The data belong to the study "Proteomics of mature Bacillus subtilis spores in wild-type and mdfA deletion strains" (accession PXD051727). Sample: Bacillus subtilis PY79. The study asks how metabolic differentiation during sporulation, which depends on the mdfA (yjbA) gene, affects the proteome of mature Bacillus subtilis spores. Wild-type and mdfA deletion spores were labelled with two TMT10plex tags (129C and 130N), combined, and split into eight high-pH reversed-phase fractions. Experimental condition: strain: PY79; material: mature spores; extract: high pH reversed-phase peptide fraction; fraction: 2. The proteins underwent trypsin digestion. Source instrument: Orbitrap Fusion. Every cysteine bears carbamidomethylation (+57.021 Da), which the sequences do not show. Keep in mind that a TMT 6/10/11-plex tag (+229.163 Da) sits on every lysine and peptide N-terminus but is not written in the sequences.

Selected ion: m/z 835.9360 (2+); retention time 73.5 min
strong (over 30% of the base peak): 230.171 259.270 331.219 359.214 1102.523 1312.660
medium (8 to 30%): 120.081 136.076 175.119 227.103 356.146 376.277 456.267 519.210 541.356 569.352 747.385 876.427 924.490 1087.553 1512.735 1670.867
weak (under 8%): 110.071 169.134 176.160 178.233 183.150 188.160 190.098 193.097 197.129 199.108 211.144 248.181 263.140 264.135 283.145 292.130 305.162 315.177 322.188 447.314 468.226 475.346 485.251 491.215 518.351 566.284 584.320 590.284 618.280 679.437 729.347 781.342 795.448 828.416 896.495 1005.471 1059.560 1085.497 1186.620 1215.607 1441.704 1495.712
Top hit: EPLPEEYVYFR
Confidence in the match: 99%
Calculated mass: 1669.8555 Da
Explained intensity: 68%
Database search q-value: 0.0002
Source protein: Alanine dehydrogenase (ald, Q08352)
Position in protein: 75-85
Observed mass: 1669.857 Da
Order not shown by the fragments: none
Peak annotations: 120.081 immonium F | 136.076 immonium Y | 175.119 y1+ | 183.150 PL-CO internal | 199.108 PE-CO internal | 211.144 PL internal | 227.103 PE internal | 230.171 tag ion | 263.140 YV internal | 305.162 y2-NH3+ | 322.188 y2+ | 331.219 a1+ | 356.146 PEE internal | 359.214 b1+ | 456.267 b2+ | 468.226 y3-NH3+ | 485.251 y3+ | 519.210 PEEY internal | 541.356 a3+ | 566.284 PLPEE internal | 569.352 b3+ | 584.320 y4+ | 618.280 PEEYV internal | 729.347 PLPEEY internal | 747.385 y5+ | 781.342 PEEYVY internal | 795.448 b5+ | 876.427 y6+ | 896.495 a6+ | 924.490 b6+ | 1005.471 y7+ | 1059.560 a7+ | 1085.497 y8-NH3+ | 1087.553 b7+ | 1102.523 y8+ | 1186.620 b8+ | 1215.607 y9+ | 1312.660 y10+ | 1670.867 prec+